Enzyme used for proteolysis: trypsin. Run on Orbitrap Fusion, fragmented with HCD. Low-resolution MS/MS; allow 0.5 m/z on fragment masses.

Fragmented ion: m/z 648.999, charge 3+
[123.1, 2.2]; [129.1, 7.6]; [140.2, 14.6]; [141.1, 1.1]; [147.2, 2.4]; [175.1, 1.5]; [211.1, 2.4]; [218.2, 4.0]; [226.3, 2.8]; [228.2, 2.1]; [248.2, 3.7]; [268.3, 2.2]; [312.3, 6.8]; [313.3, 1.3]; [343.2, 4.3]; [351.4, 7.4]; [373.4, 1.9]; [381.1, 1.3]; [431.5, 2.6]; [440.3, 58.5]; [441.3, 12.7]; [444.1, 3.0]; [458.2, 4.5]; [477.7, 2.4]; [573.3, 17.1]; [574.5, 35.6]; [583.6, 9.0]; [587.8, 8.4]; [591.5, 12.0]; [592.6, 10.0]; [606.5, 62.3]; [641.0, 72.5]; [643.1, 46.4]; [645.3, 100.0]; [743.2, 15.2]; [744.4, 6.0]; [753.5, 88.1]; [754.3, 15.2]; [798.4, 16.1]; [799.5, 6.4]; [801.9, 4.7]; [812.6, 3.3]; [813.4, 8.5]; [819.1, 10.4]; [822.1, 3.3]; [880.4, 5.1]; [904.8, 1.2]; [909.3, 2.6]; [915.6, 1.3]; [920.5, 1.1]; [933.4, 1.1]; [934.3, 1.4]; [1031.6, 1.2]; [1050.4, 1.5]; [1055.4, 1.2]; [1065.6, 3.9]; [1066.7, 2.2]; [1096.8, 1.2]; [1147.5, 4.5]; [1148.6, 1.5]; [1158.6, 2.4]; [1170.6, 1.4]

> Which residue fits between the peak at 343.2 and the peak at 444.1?
Here the gap is 100.9, a match for threonine (T) with its residue mass of 101.0.

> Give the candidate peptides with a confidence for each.
ARDTEPKPGLHGMDHRK, confident

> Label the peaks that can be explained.
b14²⁺ (753.5) | y3 (440.3) | prec-H2O³⁺ (643.1) | y10²⁺ (574.5) | b5 (573.3) | b7 (798.4) | y6 (743.2) | y3+i (441.3) | y1-H2O (129.1) | b7+i (799.5) | y7 (880.4) | y14²⁺ (801.9) | y10 (1147.5) | b3 (343.2) | b10 (1065.6) | b15²⁺ (822.1) | b4 (444.1) | y1 (147.2) | b2-NH3 (211.1) | b10+i (1066.7) | b2 (228.2) | y10+i (1148.6)

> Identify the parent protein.
IQ motif and SEC7 domain-containing protein 1 (Iqsec1, Q8R0S2), residues 274 to 290.

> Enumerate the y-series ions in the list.
y1, y3, y6, y7, y10 and y14.